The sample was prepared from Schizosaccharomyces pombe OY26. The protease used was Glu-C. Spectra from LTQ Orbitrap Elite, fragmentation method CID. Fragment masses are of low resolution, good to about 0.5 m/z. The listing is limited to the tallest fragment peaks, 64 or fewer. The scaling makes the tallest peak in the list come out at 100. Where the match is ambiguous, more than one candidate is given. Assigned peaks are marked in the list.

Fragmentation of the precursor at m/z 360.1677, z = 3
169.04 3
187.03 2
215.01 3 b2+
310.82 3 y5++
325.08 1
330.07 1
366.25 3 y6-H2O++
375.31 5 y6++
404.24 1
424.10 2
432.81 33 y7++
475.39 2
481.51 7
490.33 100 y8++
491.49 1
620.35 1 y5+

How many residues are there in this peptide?
Residue count: 9.

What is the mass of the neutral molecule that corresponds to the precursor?
It is 1077.481 Da, since (m/z − 1.00728) × 3 gives that value.

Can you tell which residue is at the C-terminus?
Glutamate, i.e. E.

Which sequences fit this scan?
VDDESEKKE [very strong]

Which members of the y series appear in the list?
y5, y6, y7 and y8.

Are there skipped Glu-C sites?
2 left uncut: after E4 and E6.